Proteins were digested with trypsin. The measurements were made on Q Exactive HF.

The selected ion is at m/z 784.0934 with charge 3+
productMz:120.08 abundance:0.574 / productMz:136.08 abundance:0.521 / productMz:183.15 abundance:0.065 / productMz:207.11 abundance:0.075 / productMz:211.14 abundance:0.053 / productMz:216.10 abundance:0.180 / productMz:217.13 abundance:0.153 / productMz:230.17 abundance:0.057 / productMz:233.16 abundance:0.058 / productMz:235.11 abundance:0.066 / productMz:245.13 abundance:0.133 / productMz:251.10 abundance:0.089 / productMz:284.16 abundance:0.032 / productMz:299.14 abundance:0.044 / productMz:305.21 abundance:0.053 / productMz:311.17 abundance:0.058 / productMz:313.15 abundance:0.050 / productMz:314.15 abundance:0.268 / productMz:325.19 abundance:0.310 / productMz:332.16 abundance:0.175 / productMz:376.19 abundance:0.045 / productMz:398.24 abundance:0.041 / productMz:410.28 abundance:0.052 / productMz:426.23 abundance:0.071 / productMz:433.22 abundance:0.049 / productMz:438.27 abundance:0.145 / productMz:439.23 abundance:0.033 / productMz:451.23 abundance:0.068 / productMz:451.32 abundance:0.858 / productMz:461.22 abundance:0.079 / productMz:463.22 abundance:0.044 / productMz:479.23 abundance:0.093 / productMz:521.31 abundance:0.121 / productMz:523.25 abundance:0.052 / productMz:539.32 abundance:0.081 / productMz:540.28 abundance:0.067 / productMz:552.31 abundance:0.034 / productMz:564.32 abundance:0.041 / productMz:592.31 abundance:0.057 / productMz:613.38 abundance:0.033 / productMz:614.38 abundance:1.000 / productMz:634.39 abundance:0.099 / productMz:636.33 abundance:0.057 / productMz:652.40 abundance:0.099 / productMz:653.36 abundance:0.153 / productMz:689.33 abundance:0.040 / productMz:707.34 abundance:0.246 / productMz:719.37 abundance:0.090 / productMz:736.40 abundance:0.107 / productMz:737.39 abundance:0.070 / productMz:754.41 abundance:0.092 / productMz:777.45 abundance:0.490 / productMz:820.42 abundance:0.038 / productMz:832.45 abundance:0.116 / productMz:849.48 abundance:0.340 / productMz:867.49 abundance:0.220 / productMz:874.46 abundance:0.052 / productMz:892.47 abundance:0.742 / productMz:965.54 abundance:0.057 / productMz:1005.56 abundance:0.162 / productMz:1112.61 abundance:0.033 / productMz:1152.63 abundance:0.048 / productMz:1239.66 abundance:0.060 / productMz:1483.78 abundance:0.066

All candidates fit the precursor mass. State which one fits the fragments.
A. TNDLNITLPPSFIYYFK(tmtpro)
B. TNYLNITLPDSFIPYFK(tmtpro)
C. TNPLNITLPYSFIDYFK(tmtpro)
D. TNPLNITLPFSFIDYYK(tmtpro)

D, i.e. TNPLNITLPFSFIDYYK(tmtpro). Matched b and y ions by option: 2 for A, 4 for B, 9 for C and 15 for D.

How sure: 99%
Peak annotations:
y1	451.32
y2	614.38
y3	777.45
y4	892.47
y5	1005.56
y6	1152.63
y7	1239.66
y9	1483.78
b2	216.10
b3	313.15
b4	426.23
b5	540.28
b6	653.36
b7	754.41
b8	867.49
y4-H2O	874.46
b5-NH3	523.25
b6-NH3	636.33
b7-H2O	736.40
b7-NH3	737.39
b8-H2O	849.48
a4	398.24
PL-CO internal	183.15
FS-CO internal	207.11
PL internal	211.14
PF-CO internal	217.13
FS internal	235.11
PF internal	245.13
PFS-H2O internal	314.15
NPL internal	325.19
PFS internal	332.16
FID internal	376.19
PLNI internal	438.27
NPLN internal	439.23
SFID internal	463.22
PFSF internal	479.23
PLNIT internal	539.32
PFSFI internal	592.31
PLNITL internal	652.40
PFSFID internal	707.34
immonium F	120.08
immonium Y	136.08
cleaved tag	305.21